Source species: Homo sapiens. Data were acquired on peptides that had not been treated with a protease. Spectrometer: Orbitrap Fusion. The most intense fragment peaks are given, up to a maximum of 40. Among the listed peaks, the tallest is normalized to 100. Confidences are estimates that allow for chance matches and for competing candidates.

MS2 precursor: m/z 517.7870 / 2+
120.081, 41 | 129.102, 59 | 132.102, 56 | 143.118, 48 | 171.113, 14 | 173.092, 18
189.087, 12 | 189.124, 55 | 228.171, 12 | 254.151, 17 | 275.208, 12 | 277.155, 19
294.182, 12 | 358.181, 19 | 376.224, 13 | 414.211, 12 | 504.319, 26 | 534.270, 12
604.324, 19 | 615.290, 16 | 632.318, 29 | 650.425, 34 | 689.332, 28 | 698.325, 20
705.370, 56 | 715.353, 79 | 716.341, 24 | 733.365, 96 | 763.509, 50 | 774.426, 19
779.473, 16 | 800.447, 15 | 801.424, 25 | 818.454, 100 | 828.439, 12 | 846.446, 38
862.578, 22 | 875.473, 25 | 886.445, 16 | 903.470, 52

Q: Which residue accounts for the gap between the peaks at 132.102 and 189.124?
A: The two peaks differ by 57.022; this matches glycine (G), residue mass 57.021.

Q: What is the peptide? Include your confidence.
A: QERAFTLGL
ID confidence: near certain

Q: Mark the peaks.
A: immonium F at 120.08, y1 at 132.10, y2-H2O at 171.11, y2 at 189.12, b6-H2O^2 at 358.18, b3 at 414.21, a5 at 604.32, b5-NH3 at 615.29, b5 at 632.32, a6 at 705.37, b6-H2O at 715.35, b6-NH3 at 716.34, b6 at 733.37, a7 at 818.45, b7-H2O at 828.44, b7 at 846.45, a8 at 875.47, b8-NH3 at 886.45, b8 at 903.47

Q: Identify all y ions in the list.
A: y1 and y2.

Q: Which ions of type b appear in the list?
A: b3, b5, b6, b7 and b8.

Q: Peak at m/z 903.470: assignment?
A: The ion at m/z 903.470 is b8, corresponding to the first 8 residues (QERAFTLG), charge 1+.